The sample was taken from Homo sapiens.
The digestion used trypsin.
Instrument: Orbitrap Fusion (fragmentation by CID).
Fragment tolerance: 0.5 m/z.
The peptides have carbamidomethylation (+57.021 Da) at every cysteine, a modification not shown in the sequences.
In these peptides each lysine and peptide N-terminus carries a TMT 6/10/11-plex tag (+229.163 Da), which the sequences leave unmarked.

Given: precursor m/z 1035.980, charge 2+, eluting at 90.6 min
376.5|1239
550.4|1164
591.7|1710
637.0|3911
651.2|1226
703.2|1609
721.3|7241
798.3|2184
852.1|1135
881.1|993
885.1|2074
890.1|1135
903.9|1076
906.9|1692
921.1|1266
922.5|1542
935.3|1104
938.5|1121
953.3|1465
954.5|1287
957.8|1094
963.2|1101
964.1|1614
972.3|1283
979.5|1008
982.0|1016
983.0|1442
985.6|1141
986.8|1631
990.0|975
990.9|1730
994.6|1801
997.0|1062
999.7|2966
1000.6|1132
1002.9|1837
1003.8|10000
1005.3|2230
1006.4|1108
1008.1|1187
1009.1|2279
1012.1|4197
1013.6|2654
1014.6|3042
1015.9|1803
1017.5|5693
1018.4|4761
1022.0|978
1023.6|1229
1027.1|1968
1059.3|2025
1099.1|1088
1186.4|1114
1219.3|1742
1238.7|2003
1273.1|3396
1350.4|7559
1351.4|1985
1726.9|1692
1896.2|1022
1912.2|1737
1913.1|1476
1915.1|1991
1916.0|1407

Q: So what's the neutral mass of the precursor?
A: Applying (m/z − 1.00728) × 2 yields 2069.945 Da.

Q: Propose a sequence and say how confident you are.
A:
1. DNFDMCSSSFTSSK (0.99)

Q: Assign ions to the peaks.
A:
y10: 1350.4
b4: 721.3
b6: 1012.1
b9: 1273.1
y5: 798.3
y6: 885.1
y8: 1059.3
y10 iso1: 1351.4
y9: 1219.3
b4-H2O: 703.2
y7: 972.3
y4: 651.2
b5: 852.1
b8: 1186.4
b7: 1099.1

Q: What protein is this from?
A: Serine/threonine-protein kinase 33 (STK33, Q9BYT3), residues 462 to 475.

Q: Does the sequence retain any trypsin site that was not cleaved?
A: Zero missed sites.

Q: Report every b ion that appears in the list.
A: b4, b5, b6, b7, b8 and b9.

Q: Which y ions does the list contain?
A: y4, y5, y6, y7, y8, y9 and y10.